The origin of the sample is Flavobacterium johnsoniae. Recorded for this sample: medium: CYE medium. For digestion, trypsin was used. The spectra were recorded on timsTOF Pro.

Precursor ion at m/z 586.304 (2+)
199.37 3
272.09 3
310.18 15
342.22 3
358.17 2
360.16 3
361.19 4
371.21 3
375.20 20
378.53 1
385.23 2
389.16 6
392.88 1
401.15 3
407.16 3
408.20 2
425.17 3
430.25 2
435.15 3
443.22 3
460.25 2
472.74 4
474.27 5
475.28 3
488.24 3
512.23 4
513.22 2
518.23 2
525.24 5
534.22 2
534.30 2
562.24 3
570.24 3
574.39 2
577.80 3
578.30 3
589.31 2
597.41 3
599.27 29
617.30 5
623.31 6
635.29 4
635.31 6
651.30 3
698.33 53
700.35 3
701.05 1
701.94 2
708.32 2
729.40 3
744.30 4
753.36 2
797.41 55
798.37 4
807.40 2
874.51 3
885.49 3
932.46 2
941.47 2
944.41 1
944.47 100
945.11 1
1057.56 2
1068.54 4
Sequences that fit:
1. NLFVVSSDYK (99%)
Modifications: none | Molecular formula: C54H82N12O17 | Calculated mass: 1170.5921 Da | Explained intensity: 69% | Bonds covered: 7 of 9 | Organism: Flavobacterium johnsoniae | Residues the ladder does not order: S7-D8, Y9-K10
Peaks accounted for:
ion	m/z
y2	310.18
y4	512.23
y5	599.27
y6	698.33
y7	797.41
y8	944.47
y8 2+	472.74
y9	1057.56
b3	375.20
b4	474.27
b3-NH3	358.17
b7-H2O	729.40
p-NH3 2+	577.80
int VSSD	389.16
p-NH3 2+ isotope	578.30